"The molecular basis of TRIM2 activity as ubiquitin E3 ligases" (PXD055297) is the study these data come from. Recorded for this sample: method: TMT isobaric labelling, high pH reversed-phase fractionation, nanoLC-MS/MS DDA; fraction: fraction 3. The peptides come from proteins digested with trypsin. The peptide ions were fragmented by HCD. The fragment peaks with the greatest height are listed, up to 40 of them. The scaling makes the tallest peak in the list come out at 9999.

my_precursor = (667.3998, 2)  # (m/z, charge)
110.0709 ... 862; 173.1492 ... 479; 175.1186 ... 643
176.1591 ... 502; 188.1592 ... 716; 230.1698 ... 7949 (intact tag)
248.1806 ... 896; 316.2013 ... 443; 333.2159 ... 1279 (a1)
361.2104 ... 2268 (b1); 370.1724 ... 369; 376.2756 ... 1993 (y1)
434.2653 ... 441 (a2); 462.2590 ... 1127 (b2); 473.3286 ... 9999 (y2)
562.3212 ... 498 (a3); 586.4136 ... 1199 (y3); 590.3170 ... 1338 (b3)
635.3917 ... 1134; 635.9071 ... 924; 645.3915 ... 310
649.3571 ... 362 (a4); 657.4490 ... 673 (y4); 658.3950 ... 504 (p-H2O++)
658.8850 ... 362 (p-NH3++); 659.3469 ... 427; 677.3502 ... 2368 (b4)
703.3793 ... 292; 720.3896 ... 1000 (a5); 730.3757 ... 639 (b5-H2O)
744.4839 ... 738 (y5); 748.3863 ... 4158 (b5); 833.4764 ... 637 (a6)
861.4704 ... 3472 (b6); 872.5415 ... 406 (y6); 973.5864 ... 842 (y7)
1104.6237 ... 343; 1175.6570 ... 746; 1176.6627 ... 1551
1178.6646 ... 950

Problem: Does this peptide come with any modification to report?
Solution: Yes. Modification list: a TMT 6/10/11-plex tag on the N-terminus and a TMT 6/10/11-plex tag on K8.

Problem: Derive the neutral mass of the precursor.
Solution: Taking the proton mass 1.00728 off the m/z and then multiplying by 2 gives 1332.785 Da.

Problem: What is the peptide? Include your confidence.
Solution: (+229.16)-MTQSALPK(+229.16)
Confidence: 99%
Other contenders: none in contention

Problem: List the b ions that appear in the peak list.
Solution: b1, b2, b3, b4, b5 and b6.

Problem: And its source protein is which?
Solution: Obg-like ATPase 1 (OLA1, Q9NTK5, Homo sapiens), residues 287 to 294 (not unique: other genes encoding it, 1).

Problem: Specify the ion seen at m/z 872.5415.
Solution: The ion at m/z 872.5415 is y6, corresponding to the last 6 residues (QSALPK), charge 1+.